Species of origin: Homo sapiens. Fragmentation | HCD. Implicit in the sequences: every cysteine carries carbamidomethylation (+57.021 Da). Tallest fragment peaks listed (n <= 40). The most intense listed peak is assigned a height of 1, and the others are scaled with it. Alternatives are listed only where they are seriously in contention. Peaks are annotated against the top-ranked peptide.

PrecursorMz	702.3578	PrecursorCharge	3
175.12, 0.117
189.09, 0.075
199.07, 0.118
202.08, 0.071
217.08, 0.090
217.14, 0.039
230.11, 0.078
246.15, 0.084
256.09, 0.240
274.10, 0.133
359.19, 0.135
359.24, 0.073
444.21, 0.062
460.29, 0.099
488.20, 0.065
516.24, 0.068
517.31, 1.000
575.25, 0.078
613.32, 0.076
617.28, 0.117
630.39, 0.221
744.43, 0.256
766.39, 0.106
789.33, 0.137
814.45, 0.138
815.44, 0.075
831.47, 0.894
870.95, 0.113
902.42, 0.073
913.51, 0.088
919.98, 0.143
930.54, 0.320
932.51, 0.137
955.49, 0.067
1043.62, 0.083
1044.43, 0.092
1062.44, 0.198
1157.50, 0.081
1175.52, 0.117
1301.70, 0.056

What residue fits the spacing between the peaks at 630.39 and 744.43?
The spacing of 114.04 matches asparagine (N), whose residue mass is 114.04.

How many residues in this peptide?
20 residues.

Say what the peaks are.
175.12 [y1]; 189.09 [a2]; 199.07 [b2-H2O]; 202.08 [internal SN]; 217.08 [b2]; 230.11 [internal TQ]; 246.15 [y2]; 256.09 [b3-H2O]; 274.10 [b3]; 359.24 [y3]; 444.21 [b5]; 460.29 [y4]; 488.20 [internal TQEE]; 517.31 [y5]; 575.25 [b6]; 630.39 [y6]; 744.43 [y7]; 814.45 [y8-NH3]; 831.47 [y8]; 913.51 [y9-NH3]; 930.54 [y9]; 1043.62 [y10]; 1044.43 [b10-H2O]; 1062.44 [b10]; 1157.50 [b11-H2O]; 1175.52 [b11]; 1301.70 [y12]

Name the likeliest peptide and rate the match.
DTGIGMTQEELVSNLGTIAR - confident, 99%

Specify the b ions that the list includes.
b2, b3, b5, b6, b10 and b11.

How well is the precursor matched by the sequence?
Calculated m/z: 702.3563; error: +2.2 ppm.

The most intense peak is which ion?
m/z 517.31: y5, the last 5 residues (GTIAR), charge 1+.